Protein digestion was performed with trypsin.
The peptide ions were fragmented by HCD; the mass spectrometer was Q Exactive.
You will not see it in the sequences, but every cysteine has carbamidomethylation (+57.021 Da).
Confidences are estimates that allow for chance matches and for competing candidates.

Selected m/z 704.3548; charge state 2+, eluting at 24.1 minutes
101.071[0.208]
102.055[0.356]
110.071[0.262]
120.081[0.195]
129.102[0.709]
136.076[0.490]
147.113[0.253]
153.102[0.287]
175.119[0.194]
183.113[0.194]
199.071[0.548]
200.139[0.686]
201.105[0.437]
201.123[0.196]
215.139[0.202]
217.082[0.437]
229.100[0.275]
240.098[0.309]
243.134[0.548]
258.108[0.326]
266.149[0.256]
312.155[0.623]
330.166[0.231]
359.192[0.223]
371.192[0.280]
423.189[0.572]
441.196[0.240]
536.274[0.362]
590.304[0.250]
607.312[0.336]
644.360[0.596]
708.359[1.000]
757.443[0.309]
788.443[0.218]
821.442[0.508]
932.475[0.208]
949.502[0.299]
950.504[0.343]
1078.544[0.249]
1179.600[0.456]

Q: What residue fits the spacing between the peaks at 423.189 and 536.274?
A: The spacing comes out at 113.085. That corresponds to leucine or isoleucine (L/I), residue mass 113.084.

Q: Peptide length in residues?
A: The peptide is 12 residues long.

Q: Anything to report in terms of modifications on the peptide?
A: Yes, the following: oxidation on M10.

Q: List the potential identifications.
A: ESLEQITALM[+15.9949]EK (prob. 99%)

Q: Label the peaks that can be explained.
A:
101.071 → immonium Q
102.055 → a1
129.102 → y1-H2O
147.113 → y1
183.113 → internal SL-H2O
199.071 → b2-H2O
201.123 → internal SL
215.139 → internal IT
217.082 → b2
240.098 → internal EQ-H2O
243.134 → internal LE
258.108 → internal EQ
312.155 → b3-H2O
330.166 → b3
359.192 → y3-CH4SO
371.192 → internal LEQ
423.189 → y3
441.196 → b4-H2O
536.274 → y4
607.312 → y5
644.360 → y6-CH4SO
708.359 → y6
757.443 → y7-CH4SO
821.442 → y7
932.475 → y8-NH3
949.502 → y8
950.504 → y8 isotope
1078.544 → y9